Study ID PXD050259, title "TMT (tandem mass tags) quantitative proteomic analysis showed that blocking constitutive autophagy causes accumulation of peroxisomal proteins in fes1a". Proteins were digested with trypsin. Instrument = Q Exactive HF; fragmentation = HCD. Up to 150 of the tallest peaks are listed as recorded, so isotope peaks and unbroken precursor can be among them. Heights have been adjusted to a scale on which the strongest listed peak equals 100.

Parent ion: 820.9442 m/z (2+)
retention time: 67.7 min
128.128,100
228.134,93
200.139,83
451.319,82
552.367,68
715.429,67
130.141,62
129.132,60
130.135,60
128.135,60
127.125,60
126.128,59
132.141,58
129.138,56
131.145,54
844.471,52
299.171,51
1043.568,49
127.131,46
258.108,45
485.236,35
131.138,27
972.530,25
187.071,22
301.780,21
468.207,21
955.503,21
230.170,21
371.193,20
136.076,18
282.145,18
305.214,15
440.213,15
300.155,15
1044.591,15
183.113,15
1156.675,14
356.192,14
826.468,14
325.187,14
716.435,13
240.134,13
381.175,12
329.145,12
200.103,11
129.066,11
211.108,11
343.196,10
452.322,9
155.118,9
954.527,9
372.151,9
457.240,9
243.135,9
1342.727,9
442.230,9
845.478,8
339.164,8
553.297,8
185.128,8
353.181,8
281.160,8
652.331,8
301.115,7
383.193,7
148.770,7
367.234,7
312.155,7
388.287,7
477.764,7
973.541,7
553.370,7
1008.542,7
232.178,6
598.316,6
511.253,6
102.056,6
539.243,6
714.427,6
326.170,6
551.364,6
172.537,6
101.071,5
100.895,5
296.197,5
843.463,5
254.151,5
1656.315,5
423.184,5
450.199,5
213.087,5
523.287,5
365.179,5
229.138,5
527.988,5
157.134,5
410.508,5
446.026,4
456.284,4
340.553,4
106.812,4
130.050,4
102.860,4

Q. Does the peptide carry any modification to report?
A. Yes. On the peptide: a TMTpro tag on K12.

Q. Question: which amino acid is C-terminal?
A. K, lysine.

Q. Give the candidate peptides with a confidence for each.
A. NLAGEIAQEYTK[TMTpro]
Est. probability: 99%

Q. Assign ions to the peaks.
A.
* 101.071 = imm. Q
* 102.056 = imm. E
* 126.128 = reporter ion
* 127.125 = reporter ion
* 127.131 = reporter ion
* 128.128 = reporter ion
* 128.135 = reporter ion
* 129.066 = internal AG
* 129.132 = reporter ion
* 129.138 = reporter ion
* 130.135 = reporter ion
* 130.141 = reporter ion
* 131.138 = reporter ion
* 131.145 = reporter ion
* 132.141 = reporter ion
* 136.076 = imm. Y
* 157.134 = internal LA-CO
* 185.128 = internal LA
* 187.071 = internal GE
* 200.103 = internal AQ
* 200.139 = a2
* 211.108 = b2-NH3
* 228.134 = b2
* 229.138 = b2 iso1
* 243.135 = internal EI
* 258.108 = internal QE
* 281.160 = b3-H2O
* 282.145 = b3-NH3
* 299.171 = b3
* 300.155 = internal GEI
* 305.214 = intact tag
* 329.145 = internal AQE
* 339.164 = b4-NH3
* 356.192 = b4
* 371.193 = internal LAGE
* 442.230 = internal EIAQ
* 451.319 = y1
* 452.322 = y1 iso1
* 457.240 = a5
* 468.207 = b5-NH3
* 485.236 = b5
* 552.367 = y2
* 553.370 = y2 iso1
* 598.316 = b6
* 652.331 = b7-NH3
* 715.429 = y3
* 716.435 = y3 iso1
* 826.468 = y4-H2O
* 844.471 = y4
* 845.478 = y4 iso1
* 954.527 = y5-H2O
* 955.503 = y5-NH3
* 972.530 = y5
* 973.541 = y5 iso1
* 1043.568 = y6
* 1342.727 = y9

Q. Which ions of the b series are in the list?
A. b2, b3, b4, b5 and b6.

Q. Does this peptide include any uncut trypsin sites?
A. Missed sites: 0.